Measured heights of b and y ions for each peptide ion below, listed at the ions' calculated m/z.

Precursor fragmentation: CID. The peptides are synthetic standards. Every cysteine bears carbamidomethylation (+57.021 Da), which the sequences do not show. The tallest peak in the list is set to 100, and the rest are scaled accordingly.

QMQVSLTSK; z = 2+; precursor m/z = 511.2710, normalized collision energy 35
(147.113, 1) (y1+)
(224.642, 1) (y4++)
(234.145, 5) (y2+)
(260.106, 5) (b2+)
(268.158, 1) (y5++)
(317.692, 1) (y6++)
(335.193, 16) (y3+)
(381.721, 8) (y7++)
(388.165, 3) (b3+)
(447.242, 1) (y8++)
(448.277, 16) (y4+)
(487.233, 2) (b4+)
(535.309, 100) (y5+)
(574.265, 1) (b5+)
(634.377, 29) (y6+)
(687.349, 1) (b6+)
(762.436, 18) (y7+)
(788.397, 1) (b7+)
(875.429, 1) (b8+)
(893.476, 1) (y8+)

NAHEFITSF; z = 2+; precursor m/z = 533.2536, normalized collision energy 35
(166.086, 26) (y1+)
(186.087, 1) (b2+)
(253.118, 65) (y2+)
(323.146, 2) (b3+)
(354.166, 54) (y3+)
(356.674, 1) (b6++)
(407.198, 4) (b7++)
(450.714, 51) (b8++)
(452.189, 3) (b4+)
(467.250, 10) (y4+)
(476.232, 1) (y8++)
(599.257, 12) (b5+)
(614.318, 2) (y5+)
(712.341, 100) (b6+)
(743.361, 1) (y6+)
(813.389, 81) (b7+)
(880.420, 1) (y7+)
(900.421, 47) (b8+)
(951.457, 1) (y8+)

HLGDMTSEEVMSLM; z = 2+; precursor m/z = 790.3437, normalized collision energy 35
(251.150, 2) (b2+)
(263.142, 7) (y2+)
(308.172, 1) (b3+)
(350.174, 7) (y3+)
(371.663, 1) (b7++)
(423.199, 16) (b4+)
(481.215, 12) (y4+)
(550.240, 6) (b10++)
(554.239, 4) (b5+)
(580.283, 8) (y5+)
(615.760, 8) (b11++)
(655.287, 9) (b6+)
(659.276, 27) (b12++)
(709.326, 5) (y6+)
(715.818, 100) (b13++)
(742.319, 2) (b7+)
(838.369, 2) (y7+)
(871.361, 7) (b8+)
(925.401, 1) (y8+)
(1000.404, 12) (b9+)
(1026.448, 1) (y9+)
(1099.472, 31) (b10+)
(1157.489, 1) (y10+)
(1230.513, 34) (b11+)
(1272.516, 1) (y11+)
(1317.545, 18) (b12+)
(1329.537, 1) (y12+)
(1430.629, 2) (b13+)
(1442.621, 1) (y13+)

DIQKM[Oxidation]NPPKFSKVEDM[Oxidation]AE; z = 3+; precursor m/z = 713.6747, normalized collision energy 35
(219.098, 8) (y2+)
(229.118, 11) (b2+)
(243.140, 1) (b4++)
(357.177, 16) (b3+)
(366.133, 16) (y3+)
(373.679, 3) (b6++)
(419.187, 1) (y7++)
(422.205, 2) (b7++)
(481.160, 9) (y4+)
(485.272, 4) (b4+)
(534.779, 3) (b9++)
(600.284, 13) (y10++)
(608.313, 9) (b10++)
(610.202, 36) (y5+)
(632.307, 98) (b5+)
(648.811, 18) (y11++)
(697.337, 55) (y12++)
(746.350, 48) (b6+)
(754.359, 16) (y13++)
(765.411, 23) (b13++)
(827.876, 57) (y14++)
(829.932, 49) (b14++)
(837.366, 9) (y7+)
(843.403, 9) (b7+)
(887.446, 100) (b15++)
(891.924, 80) (y15++)
(924.398, 25) (y8+)
(940.456, 5) (b8+)
(955.953, 42) (y16++)
(960.963, 17) (b16++)
(996.482, 41) (b17++)
(1068.551, 3) (b9+)
(1071.466, 23) (y9+)
(1199.561, 4) (y10+)
(1215.619, 1) (b10+)
(1296.614, 4) (y11+)
(1302.651, 1) (b11+)
(1393.667, 1) (y12+)

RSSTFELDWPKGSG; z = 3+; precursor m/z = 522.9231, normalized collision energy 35
(163.071, 1) (y2+)
(166.090, 1) (b3++)
(220.093, 1) (y3+)
(223.124, 6) (y5++)
(244.140, 1) (b2+)
(290.148, 2) (b5++)
(316.164, 14) (y6++)
(331.172, 2) (b3+)
(348.188, 2) (y4+)
(354.669, 25) (b6++)
(373.677, 12) (y7++)
(411.211, 64) (b7++)
(430.219, 30) (y8++)
(432.220, 5) (b4+)
(445.241, 97) (y5+)
(468.725, 53) (b8++)
(494.740, 20) (y9++)
(561.764, 88) (b9++)
(568.275, 1) (y10++)
(579.289, 14) (b5+)
(610.291, 4) (b10++)
(631.320, 44) (y6+)
(662.314, 3) (y12++)
(674.338, 8) (b11++)
(702.849, 19) (b12++)
(708.331, 52) (b6+)
(746.347, 100) (y7+)
(746.365, 100) (b13++)
(821.415, 15) (b7+)
(859.431, 7) (y8+)
(936.442, 23) (b8+)
(988.473, 1) (y9+)
(1122.521, 2) (b9+)
(1219.574, 1) (b10+)

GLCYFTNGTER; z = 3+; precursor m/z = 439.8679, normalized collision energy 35
(171.113, 48) (b2+)
(175.119, 8) (y1+)
(203.108, 2) (y3++)
(231.619, 1) (y4++)
(288.640, 12) (y5++)
(304.162, 6) (y2+)
(331.143, 100) (b3+)
(339.164, 17) (y6++)
(405.209, 12) (y3+)
(412.698, 24) (y7++)
(462.231, 21) (y4+)
(494.207, 37) (b4+)
(494.230, 37) (y8++)
(574.245, 25) (y9++)
(576.274, 17) (y5+)
(630.788, 2) (y10++)
(641.275, 32) (b5+)
(677.321, 3) (y6+)
(742.323, 16) (b6+)
(824.390, 1) (y7+)
(856.366, 2) (b7+)

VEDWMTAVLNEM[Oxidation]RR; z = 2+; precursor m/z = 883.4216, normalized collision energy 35
(331.220, 1) (y2+)
(344.145, 3) (b3+)
(467.250, 1) (y7++)
(478.255, 3) (y3+)
(502.769, 1) (y8++)
(530.225, 2) (b4+)
(553.293, 2) (y9++)
(607.298, 1) (y4+)
(618.813, 1) (y10++)
(661.265, 4) (b5+)
(711.853, 100) (y11++)
(721.341, 2) (y5+)
(762.313, 1) (b6+)
(769.366, 31) (y12++)
(796.366, 1) (b13++)
(833.350, 5) (b7+)
(833.887, 4) (y13++)
(834.425, 10) (y6+)
(932.418, 3) (b8+)
(933.493, 3) (y7+)
(1004.531, 1) (y8+)
(1045.502, 2) (b9+)
(1105.578, 1) (y9+)
(1159.545, 1) (b10+)
(1236.619, 1) (y10+)
(1288.588, 3) (b11+)
(1422.698, 1) (y11+)
(1435.623, 1) (b12+)
(1537.725, 1) (y12+)
(1591.724, 2) (b13+)

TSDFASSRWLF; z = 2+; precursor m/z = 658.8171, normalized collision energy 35
(189.087, 1) (b2+)
(279.170, 5) (y2+)
(304.114, 7) (b3+)
(398.211, 1) (y6++)
(451.182, 4) (b4+)
(465.250, 4) (y3+)
(507.264, 1) (y8++)
(519.736, 11) (b9++)
(522.219, 10) (b5+)
(564.777, 3) (y9++)
(576.278, 100) (b10++)
(608.293, 2) (y10++)
(609.251, 5) (b6+)
(621.351, 12) (y4+)
(696.284, 3) (b7+)
(708.383, 15) (y5+)
(795.415, 29) (y6+)
(852.385, 14) (b8+)
(866.452, 21) (y7+)
(1013.520, 8) (y8+)
(1038.464, 14) (b9+)
(1128.547, 4) (y9+)
(1151.548, 10) (b10+)
(1215.579, 1) (y10+)

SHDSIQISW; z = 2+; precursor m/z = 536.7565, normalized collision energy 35
(205.097, 41) (y1+)
(214.082, 1) (b4++)
(225.098, 1) (b2+)
(292.129, 82) (y2+)
(334.654, 1) (b6++)
(340.125, 1) (b3+)
(391.196, 4) (b7++)
(405.213, 18) (y3+)
(427.157, 2) (b4+)
(434.712, 20) (b8++)
(493.241, 1) (y8++)
(540.241, 1) (b5+)
(646.356, 1) (y5+)
(668.300, 30) (b6+)
(733.388, 1) (y6+)
(781.384, 100) (b7+)
(848.415, 1) (y7+)
(868.416, 75) (b8+)